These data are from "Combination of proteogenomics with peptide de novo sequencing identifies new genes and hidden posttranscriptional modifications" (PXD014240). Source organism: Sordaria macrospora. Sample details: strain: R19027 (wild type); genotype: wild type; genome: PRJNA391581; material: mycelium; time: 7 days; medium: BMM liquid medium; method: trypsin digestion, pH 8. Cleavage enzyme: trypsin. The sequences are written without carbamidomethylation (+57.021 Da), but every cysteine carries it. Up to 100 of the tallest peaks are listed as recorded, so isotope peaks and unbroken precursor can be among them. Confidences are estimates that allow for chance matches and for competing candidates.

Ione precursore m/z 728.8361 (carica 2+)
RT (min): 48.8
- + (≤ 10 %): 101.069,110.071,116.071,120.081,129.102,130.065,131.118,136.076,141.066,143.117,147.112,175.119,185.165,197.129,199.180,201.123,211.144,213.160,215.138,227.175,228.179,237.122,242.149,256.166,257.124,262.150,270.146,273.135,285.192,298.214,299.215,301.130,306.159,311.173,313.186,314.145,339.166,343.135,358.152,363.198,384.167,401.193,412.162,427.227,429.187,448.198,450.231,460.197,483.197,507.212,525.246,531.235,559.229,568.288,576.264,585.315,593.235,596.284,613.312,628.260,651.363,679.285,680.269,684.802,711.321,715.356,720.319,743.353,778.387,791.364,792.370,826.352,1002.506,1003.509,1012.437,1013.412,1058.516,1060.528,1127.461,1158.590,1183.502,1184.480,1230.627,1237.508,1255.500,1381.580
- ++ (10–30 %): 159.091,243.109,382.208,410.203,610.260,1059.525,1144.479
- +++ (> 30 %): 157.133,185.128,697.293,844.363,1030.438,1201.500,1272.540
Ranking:
- ALAGNWFSCSTSR [very strong]
Modifications: only the fixed ones | Formula: C62H93N19O20S | Calculated monoisotopic mass: 1455.6565 Da | Explained intensity: 77% | Source protein: Cholesterol oxidase (SMACR_07547, A0A8S8ZZV0) | Location: 1158-1170 | Species: Sordaria macrospora | Residues the ladder does not order: A1-L2
Assigned peaks:
120.081,imm F
157.133,a2
159.091,imm W
175.119,y1
185.128,b2
242.149,LAG internal
243.109,AGN internal
256.166,b3
262.150,y2
273.135,NW-CO internal
285.192,a4
301.130,NW internal
313.186,b4
358.152,GNW internal
363.198,y3
410.203,b5-NH3
427.227,b5
429.187,AGNW internal
448.198,NWF internal
450.231,y4
507.212,y8-NH3++
585.315,a6
593.235,y5-NH3
596.284,b6-NH3
610.260,y5
613.312,b6
628.260,y11-NH3++
679.285,y6-H2O
680.269,y6-NH3
684.802,y12-NH3++
697.293,y6
720.319,p-NH3++
743.353,b7-NH3
826.352,y7-H2O
844.363,y7
1012.437,y8-H2O
1013.412,y8-NH3
1030.438,y8
1127.461,y9-NH3
1144.479,y9
1183.502,y10-H2O
1184.480,y10-NH3
1201.500,y10
1272.540,y11